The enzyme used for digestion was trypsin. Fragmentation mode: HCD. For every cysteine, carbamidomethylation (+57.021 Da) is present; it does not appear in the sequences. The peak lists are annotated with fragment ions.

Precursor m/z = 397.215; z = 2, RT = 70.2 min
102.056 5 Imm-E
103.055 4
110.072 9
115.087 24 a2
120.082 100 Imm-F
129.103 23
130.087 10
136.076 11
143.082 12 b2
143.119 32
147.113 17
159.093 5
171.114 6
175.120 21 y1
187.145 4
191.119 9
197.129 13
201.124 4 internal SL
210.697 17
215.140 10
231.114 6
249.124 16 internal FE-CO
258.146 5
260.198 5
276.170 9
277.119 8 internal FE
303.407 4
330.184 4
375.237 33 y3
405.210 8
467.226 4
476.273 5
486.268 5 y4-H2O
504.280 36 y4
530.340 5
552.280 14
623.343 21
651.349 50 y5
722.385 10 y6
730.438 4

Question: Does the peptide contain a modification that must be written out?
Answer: Nope.

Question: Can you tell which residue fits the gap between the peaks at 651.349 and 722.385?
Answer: Between the peaks lies a gap of 71.036, matching alanine (A), for which the residue mass is 71.037.

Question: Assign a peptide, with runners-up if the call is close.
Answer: AAFESLR
Probability correct: 0.99

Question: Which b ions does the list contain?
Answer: b2.

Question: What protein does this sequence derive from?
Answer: Phosphatidylinositol 4-kinase alpha (Pi4KIIIalpha, Q9U1K8), residues 604 to 610; number of other genes with the same peptide: 1.

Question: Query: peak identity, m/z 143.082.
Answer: The peak at m/z 143.082 comes from b2, that is, the first 2 residues (AA), charge 1+.